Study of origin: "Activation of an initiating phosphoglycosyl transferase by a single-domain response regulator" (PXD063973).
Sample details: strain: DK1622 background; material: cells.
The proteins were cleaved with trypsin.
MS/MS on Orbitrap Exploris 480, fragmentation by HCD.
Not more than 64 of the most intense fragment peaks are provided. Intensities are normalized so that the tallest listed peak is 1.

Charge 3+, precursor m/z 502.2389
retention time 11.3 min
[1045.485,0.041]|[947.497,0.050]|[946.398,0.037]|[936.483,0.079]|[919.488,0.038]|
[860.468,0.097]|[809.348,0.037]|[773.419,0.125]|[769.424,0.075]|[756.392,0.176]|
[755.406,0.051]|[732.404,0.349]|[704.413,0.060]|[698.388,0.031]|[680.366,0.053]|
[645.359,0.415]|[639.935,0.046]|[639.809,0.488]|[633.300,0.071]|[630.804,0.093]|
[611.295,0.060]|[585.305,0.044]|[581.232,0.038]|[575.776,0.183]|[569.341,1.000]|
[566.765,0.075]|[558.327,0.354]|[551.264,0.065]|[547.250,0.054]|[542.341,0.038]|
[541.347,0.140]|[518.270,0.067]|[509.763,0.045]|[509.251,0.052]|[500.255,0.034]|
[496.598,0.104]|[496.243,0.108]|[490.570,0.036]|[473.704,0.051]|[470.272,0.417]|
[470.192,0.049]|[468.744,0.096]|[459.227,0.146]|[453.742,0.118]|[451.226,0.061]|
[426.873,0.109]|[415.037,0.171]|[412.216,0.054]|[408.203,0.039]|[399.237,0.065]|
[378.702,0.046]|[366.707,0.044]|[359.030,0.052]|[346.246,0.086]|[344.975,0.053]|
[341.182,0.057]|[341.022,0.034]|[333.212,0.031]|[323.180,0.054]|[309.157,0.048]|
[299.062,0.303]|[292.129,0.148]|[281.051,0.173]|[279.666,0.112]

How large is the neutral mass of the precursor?
1503.695 Da, found by subtracting 1.00728 from the m/z and multiplying the difference by 3.

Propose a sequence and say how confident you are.
EPGADEHALDHVSK, 99%

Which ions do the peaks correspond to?
333.212,y(3)
341.182,y(6)-NH3(2+)
426.873,y(12)(3+)
453.742,y(8)(2+)
459.227,y(13)(3+)
470.192,b(5)
470.272,y(4)
496.243,parent-H2O(3+)
509.251,y(9)-H2O(2+)
518.270,y(9)(2+)
566.765,y(10)-H2O(2+)
575.776,y(10)(2+)
585.305,y(5)
611.295,y(11)(2+)
630.804,y(12)-H2O(2+)
639.809,y(12)(2+)
680.366,y(6)-H2O
698.388,y(6)
769.424,y(7)
Probable co-eluting peptide: RIEAVYQSPDKAK (3+, m/z 502.27): y(3) 346.246, b(3) 399.237, y(5) 558.327, b(5) 569.341, y(6) 645.359, b(6) 732.404, y(7) 773.419, b(7) 860.468, y(8) 936.483, b(8) 947.497